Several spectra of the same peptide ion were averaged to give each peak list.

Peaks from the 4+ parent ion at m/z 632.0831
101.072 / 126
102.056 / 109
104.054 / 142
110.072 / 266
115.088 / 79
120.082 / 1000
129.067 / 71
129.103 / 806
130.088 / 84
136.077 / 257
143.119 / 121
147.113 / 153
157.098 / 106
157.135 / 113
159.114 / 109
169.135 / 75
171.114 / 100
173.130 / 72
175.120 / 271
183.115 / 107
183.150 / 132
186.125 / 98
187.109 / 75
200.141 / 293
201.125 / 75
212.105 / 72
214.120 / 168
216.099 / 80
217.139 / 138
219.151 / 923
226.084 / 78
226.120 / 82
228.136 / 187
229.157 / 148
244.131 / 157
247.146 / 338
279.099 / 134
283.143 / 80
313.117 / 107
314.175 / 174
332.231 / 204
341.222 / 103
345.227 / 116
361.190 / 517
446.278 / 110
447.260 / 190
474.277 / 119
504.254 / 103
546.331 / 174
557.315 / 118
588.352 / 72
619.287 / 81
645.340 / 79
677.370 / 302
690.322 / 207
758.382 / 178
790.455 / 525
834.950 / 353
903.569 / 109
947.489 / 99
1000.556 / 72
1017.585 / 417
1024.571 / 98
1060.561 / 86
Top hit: ENSVLNTVPYRIN[+0.9840]GHEIKDVAR [highly likely]
Calculated mass: 2524.3034 Da | Intensity explained: 16% | Bond coverage: 6 of 21
Peak identities: 175.12 -> y1, 345.23 -> y3, 588.35 -> y5, 1024.57 -> y9, 834.95 -> y14²⁺, 758.38 -> b7, 226.08 -> b2-H2O, 313.12 -> b3-H2O, 102.06 -> a1, 216.10 -> a2, 110.07 -> immonium H, 136.08 -> immonium Y

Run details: The biological material was derived from Escherichia coli. The fragments were produced by HCD.